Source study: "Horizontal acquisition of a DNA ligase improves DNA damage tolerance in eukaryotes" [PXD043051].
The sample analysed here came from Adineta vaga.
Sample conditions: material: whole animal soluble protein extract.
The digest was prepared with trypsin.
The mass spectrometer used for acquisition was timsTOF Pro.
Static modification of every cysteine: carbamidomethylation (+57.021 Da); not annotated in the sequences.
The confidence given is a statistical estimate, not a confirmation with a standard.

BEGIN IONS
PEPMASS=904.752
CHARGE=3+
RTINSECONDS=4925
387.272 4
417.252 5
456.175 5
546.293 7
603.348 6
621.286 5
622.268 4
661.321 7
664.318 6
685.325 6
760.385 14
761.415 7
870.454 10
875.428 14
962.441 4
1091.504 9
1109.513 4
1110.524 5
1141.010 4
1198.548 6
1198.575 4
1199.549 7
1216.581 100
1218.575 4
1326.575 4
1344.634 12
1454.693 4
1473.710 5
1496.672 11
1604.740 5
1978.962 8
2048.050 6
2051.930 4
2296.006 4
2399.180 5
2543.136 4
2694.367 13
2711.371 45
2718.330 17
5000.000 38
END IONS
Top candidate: AVFVEDVDSFMQQPENDSADTVIR
Certainty: 99%
Modifications: none
Calculated monoisotopic mass: 2711.2385 Da
Bonds covered: 12 of 23
Observed mass: 2711.234 Da
Peak labels: 387.272 (y_3), 417.252 (b_4), 456.175 (internal PEND), 546.293 (b_5), 603.348 (y_5), 661.321 (b_6), 664.318 (y_12-NH3^2), 760.385 (b_7), 761.415 (y_7), 875.428 (b_8), 962.441 (b_9), 1091.504 (b_10-H2O), 1109.513 (b_10), 1110.524 (b_10 13C), 1198.575 (y_11-H2O), 1199.549 (y_11-NH3), 1216.581 (y_11), 1344.634 (y_12), 1454.693 (y_13-H2O), 1496.672 (b_13), 2051.930 (y_18), 2296.006 (y_20)